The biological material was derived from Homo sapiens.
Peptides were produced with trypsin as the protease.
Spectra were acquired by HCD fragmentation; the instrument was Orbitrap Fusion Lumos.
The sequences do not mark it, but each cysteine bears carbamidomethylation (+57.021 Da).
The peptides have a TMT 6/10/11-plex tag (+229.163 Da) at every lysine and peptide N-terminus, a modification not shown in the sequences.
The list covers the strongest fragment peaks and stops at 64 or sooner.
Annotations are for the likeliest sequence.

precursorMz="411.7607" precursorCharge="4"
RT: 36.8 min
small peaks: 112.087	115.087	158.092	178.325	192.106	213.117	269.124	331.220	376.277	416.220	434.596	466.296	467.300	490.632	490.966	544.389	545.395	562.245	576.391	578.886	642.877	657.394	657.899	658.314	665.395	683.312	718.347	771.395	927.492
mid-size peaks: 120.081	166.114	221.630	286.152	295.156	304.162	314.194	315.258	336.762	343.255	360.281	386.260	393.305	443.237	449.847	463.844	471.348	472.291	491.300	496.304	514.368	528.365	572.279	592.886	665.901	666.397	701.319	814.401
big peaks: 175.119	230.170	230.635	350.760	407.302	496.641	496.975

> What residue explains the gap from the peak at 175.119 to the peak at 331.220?
Delta = 156.101; match: arginine (R) (residue mass 156.101).

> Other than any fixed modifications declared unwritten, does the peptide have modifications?
No modification to report.

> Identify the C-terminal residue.
The residue is arginine (R).

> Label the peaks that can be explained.
175.119 [y1 +R]; 331.220 [y2 +R]; 166.114 [y2^2]; 230.635 [y3^2 +E]; 295.156 [y4^2 +E]; 718.347 [y5 +E]; 416.220 [y6^2 +L]; 434.596 [y8^3 +KL]; 343.255 [b1 +L]; 350.760 [b2^2 +K]; 407.302 [b3^2 +L]; 463.844 [b4^2 +L]; 528.365 [b5^2 +E]; 592.886 [b6^2 +E]; 158.092 [y1-NH3]; 314.194 [y2-NH3]; 443.237 [y3-NH3]; 221.630 [y3-H2O^2]; 572.279 [y4-NH3]; 286.152 [y4-H2O^2]; 701.319 [y5-NH3]; 814.401 [y6-NH3]; 927.492 [y7-NH3]; 642.877 [y8-NH3^2]; 315.258 [a1]; 471.348 [int. KL]; 112.087 [imm(R-NH3)]; 230.170 [tag ion]

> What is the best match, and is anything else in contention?
LKLLEEERR (very strong)

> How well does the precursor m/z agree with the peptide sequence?
We calculate m/z 411.7607, so the error is +0.1 ppm.

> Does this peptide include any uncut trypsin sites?
The sequence shows 2: after K2 and R8.

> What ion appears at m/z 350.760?
m/z 350.760 = b2^2; the first 2 residues (LK), charge 2+.

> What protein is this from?
ATP-binding cassette sub-family F member 1 (ABCF1, Q8NE71), residues 388 to 396.